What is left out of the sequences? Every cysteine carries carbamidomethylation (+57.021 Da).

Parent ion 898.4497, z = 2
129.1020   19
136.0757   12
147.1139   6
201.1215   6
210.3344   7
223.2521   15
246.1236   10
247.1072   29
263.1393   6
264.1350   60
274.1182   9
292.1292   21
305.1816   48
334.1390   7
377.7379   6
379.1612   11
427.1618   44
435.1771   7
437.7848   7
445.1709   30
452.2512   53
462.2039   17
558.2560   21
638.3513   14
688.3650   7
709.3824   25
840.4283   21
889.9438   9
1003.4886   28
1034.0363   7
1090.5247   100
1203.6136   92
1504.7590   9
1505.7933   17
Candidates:
  QYSTILSYMASVFSAK	firm
PTMs: none
Formula: C82H126N18O25S
Mass error: -0.8 ppm
Explained intensity: 71%
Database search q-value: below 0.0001
Protein match: Putative arsenical pump-driving ATPase ArsA (arsA, A0A060HJ98)
Residues: 77-92
Protein's organism: Nitrososphaera viennensis
Residues whose order the peaks leave open: Q1-Y2, T4-I5, S11-V12, S14-A15
Fragment matches: 129.1020: y1-H2O, 136.0757: imm(Y), 147.1139: y1, 201.1215: y2-NH3, 264.1350: a2, 274.1182: b2-H2O, 292.1292: b2, 305.1816: y3, 379.1612: b3, 452.2512: y4, 638.3513: y6, 688.3650: b6-H2O, 709.3824: y7, 840.4283: y8, 889.9438: precursor-NH3++, 1003.4886: y9, 1090.5247: y10, 1203.6136: y11, 1504.7590: y14

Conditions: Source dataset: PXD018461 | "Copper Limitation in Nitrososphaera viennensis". The origin of the sample is Nitrososphaera viennensis EN76. Experimental condition: strain: EN76; material: cells; treatment: copper limitation (TETA chelator); time: 13 days; extract: TRIzol protein extract. enzyme=trypsin. Source instrument: Q Exactive Plus. Fragment peaks have been charge-reduced to 1+ wherever their charge could be determined.